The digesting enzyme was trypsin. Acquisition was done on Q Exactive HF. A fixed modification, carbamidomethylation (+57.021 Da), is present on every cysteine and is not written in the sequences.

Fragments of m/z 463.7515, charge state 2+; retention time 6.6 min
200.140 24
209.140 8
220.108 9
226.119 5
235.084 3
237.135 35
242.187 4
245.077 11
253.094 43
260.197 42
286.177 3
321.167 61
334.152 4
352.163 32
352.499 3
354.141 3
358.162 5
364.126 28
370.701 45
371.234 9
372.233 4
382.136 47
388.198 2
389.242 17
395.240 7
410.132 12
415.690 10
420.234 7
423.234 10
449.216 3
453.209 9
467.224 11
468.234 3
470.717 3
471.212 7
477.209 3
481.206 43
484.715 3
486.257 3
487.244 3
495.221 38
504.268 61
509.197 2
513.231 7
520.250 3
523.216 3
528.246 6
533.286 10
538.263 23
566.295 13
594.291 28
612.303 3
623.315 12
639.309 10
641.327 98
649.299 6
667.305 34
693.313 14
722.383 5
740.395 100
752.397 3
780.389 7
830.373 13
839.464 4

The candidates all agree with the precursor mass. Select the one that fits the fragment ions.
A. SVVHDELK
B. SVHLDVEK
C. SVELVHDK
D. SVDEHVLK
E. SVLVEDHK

A

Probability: 0.99
Peak assignments: int VH-CO = 209.14, int VH = 237.14, y2-H2O = 242.19, int DE = 245.08, int HD = 253.09, y2 = 260.20, b3 = 286.18, y5 2+ = 321.17, int VHD = 352.16, int DEL = 358.16, int HDE-H2O = 364.13, y6 2+ = 370.70, y3-H2O = 371.23, int HDE = 382.14, y3 = 389.24, a4 = 395.24, y7 2+ = 420.23, b4 = 423.23, int VHDE = 481.21, y4-H2O = 486.26, y4-NH3 = 487.24, int HDEL = 495.22, y4 = 504.27, b5-H2O = 520.25, b5 = 538.26, y5-H2O = 623.32, a6 = 639.31, y5 = 641.33, b6-H2O = 649.30, b6 = 667.31, y6-H2O = 722.38, y6 = 740.40, a7 = 752.40, b7 = 780.39, y7 = 839.46